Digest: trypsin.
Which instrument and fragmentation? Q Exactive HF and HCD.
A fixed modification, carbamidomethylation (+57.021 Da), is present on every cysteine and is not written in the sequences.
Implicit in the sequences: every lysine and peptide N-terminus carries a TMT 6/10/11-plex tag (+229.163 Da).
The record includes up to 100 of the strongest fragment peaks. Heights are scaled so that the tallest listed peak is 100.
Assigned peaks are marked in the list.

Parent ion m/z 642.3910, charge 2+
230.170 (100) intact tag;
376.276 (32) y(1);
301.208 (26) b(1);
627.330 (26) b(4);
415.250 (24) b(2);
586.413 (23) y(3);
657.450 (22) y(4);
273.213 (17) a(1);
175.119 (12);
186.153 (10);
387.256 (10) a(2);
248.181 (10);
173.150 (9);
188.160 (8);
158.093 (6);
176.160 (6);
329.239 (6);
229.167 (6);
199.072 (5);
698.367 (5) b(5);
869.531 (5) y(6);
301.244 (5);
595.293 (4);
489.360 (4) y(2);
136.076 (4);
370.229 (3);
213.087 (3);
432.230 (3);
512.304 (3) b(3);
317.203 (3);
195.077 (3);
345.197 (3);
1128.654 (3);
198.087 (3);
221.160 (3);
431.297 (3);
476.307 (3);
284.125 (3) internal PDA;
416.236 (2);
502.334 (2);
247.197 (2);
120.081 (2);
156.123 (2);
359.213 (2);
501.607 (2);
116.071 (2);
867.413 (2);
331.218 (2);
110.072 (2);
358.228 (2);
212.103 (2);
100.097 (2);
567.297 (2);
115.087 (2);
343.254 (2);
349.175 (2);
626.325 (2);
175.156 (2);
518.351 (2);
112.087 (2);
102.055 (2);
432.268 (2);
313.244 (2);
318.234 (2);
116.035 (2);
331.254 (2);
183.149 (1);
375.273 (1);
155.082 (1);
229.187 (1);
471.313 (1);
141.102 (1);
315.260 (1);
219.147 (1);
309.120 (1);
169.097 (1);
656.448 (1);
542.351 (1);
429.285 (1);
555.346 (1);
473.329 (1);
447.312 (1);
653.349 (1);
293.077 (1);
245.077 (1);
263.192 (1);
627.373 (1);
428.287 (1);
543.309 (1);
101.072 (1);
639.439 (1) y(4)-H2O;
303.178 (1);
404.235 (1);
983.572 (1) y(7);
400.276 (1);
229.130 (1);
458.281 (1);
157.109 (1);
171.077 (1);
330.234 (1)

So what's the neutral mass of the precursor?
Mass (neutral) 1282.767 Da, computed as (m/z − 1.00728) × 2.

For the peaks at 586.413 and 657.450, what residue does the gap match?
The observed gap, 71.037, agrees with the residue mass of alanine (A), 71.037.

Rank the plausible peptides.
#1 ANPDAPIK (secure)